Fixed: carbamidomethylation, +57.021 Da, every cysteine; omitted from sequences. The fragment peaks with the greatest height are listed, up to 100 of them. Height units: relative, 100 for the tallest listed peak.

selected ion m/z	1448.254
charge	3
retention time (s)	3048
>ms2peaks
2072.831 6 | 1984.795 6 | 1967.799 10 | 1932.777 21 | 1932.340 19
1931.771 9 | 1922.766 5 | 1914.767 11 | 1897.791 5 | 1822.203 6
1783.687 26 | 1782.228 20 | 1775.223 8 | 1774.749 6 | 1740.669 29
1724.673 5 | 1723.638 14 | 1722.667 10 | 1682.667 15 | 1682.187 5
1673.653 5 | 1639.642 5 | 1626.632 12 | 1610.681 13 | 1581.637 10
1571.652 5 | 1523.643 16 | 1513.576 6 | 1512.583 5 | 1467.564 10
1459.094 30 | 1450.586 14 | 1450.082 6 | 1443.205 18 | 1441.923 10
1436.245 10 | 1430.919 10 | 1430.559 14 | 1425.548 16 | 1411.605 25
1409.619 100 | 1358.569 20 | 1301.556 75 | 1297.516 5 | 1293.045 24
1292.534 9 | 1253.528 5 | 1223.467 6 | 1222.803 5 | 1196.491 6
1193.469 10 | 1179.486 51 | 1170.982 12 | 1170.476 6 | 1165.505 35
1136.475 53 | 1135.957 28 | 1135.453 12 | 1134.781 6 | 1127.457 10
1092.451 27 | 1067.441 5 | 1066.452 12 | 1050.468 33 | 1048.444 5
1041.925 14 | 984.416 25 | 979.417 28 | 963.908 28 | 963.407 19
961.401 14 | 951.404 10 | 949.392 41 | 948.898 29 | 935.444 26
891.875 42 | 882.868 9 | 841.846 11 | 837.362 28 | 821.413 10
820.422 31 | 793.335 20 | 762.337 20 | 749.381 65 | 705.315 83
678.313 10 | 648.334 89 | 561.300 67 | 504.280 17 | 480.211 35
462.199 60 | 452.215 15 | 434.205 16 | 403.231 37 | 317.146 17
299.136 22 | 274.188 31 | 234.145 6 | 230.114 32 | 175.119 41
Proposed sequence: TQSYPTDWSDDESNNPFSSTDANGDSNPFDDDATSGTEVR with an M+1 precursor
Posterior probability: 0.90
PTMs: none | Molecular formula: C178H253N49O79 | Bonds covered: 32 of 39 | Protein match: Protein kinase C and casein kinase substrate in neurons protein 2 (PACSIN2, Q9UNF0) | Protein positions: 391-430 | Species: Homo sapiens | Precursor neutral mass: 4341.740 Da (M+1 peak) | Stretches of unproven order: T1-Q2, P5-T6, D10-E12, P16-F17, G24-D25, P28-F29
Annotation: y1 = 175.119; y2 = 274.188; y3 = 403.231; y4 = 504.280; y5 = 561.300; y6 = 648.334; y7 = 749.381; y8 = 820.422; y9 = 935.444; y10 = 1050.468; y11 = 1165.505; y13 = 1409.619; y13^2 = 705.315; y14 = 1523.643; y14^2 = 762.337; y15 = 1610.681; y17^2 = 891.875; y18^2 = 948.898; y19 = 1967.799; y19^2 = 984.416; y20^2 = 1041.925; y21^2 = 1092.451; y22^2 = 1135.957; y23^2 = 1179.486; y25^2 = 1301.556; y26^2 = 1358.569; y28^2 = 1459.094; y32^2 = 1682.187; y33^2 = 1775.223; y36^2 = 1931.771; b2 = 230.114; b3 = 317.146; b4 = 480.211; b6 = 678.313; b7 = 793.335; b8 = 979.417; b9 = 1066.452; b12 = 1425.548; b13 = 1512.583; b14 = 1626.632; b15 = 1740.669; b17 = 1984.795; y17-18^2 = 882.868; y22-17^2 = 1127.457; y23-18^2 = 1170.476; y23-17^2 = 1170.982; y25-18^2 = 1292.534; y25-17^2 = 1293.045; y28-18^2 = 1450.082; y28-17^2 = 1450.586; y32-17^2 = 1673.653; y36-18^2 = 1922.766; b3-18 = 299.136; b4-18 = 462.199; b8-18 = 961.401; b9-18 = 1048.444; b15-18 = 1722.667; b15-17 = 1723.638; a4 = 452.215; parent-18^3 = 1441.923; y18^2 M+1 = 949.392; b13 M+1 = 1513.576

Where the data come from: Biological source: Homo sapiens. Enzyme used for proteolysis: trypsin. Method used for fragmentation: HCD.